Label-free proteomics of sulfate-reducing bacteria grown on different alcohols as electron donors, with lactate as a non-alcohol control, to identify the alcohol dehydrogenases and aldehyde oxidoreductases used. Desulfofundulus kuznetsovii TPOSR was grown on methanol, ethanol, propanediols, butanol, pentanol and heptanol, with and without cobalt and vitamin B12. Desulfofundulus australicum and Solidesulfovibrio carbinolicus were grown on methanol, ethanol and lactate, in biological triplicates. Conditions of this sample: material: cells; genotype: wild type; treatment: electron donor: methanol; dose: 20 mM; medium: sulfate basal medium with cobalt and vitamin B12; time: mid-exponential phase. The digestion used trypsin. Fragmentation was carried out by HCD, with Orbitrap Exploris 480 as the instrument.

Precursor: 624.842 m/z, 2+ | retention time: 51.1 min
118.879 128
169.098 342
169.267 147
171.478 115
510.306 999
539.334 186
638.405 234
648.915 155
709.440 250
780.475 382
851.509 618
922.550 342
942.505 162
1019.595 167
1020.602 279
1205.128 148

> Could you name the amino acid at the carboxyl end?
Lysine (K).

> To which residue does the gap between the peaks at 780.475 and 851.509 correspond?
A residue mass of 71.037, that of alanine (A), matches the observed gap of 71.034.

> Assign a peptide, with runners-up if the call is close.
NDPAAAAVLAAHK, 0.99

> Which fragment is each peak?
ion	m/z
y11++	510.306
y9	851.509
y8	780.475
int. PA	169.098
y10	922.550
y7	709.440
y6	638.405
y5	539.334
y11	1019.595